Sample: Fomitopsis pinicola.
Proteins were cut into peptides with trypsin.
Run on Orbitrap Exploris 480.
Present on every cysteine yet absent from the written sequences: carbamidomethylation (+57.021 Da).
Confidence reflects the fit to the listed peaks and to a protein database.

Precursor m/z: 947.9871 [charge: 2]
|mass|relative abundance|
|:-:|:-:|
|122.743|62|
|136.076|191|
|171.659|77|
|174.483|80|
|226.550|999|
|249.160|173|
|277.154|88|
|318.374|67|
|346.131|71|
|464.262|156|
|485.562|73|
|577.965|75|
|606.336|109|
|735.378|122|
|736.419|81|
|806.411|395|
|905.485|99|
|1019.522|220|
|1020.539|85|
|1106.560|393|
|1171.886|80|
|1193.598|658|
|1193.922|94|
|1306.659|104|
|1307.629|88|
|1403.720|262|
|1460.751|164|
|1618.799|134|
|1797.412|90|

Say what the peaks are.
464.262 y4, 606.336 y6, 735.378 y7, 806.411 y8, 905.485 y9, 1019.522 y10, 1106.560 y11, 1193.598 y12, 1306.659 y13, 1403.720 y14, 1460.751 y15, 1618.799 y17, 277.154 b2, 249.160 a2, 136.076 Y immonium

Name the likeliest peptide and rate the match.
LYGTGPLSSNVAEAAAFAR [almost certain]

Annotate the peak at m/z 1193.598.
mz=1193.598; ion=y12; description=the last 12 residues (SSNVAEAAAFAR), charge 1+

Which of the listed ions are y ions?
y4, y6, y7, y8, y9, y10, y11, y12, y13, y14, y15 and y17.

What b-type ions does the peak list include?
b2.